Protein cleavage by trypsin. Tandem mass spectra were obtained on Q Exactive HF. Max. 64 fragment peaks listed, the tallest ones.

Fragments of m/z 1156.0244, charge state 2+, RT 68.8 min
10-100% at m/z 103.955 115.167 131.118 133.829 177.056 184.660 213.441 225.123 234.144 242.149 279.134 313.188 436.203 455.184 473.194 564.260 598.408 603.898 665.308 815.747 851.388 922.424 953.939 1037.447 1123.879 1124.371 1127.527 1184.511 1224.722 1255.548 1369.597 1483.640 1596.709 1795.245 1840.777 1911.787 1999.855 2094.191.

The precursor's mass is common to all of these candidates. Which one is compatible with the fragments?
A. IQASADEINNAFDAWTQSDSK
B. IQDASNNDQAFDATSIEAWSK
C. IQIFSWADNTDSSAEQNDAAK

A fits best. Matched b and y ions by option: 16 for A, 2 for B and 1 for C.

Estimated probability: 99%
Peaks accounted for: 225.123 (b2-NH3); 234.144 (y2); 242.149 (b2); 313.188 (b3); 436.203 (y4); 564.260 (y5); 665.308 (y6); 851.388 (y7); 922.424 (y8); 1037.447 (y9); 1127.527 (b11); 1184.511 (y10); 1255.548 (y11); 1369.597 (y12); 1483.640 (y13); 1596.709 (y14); 1840.777 (y16)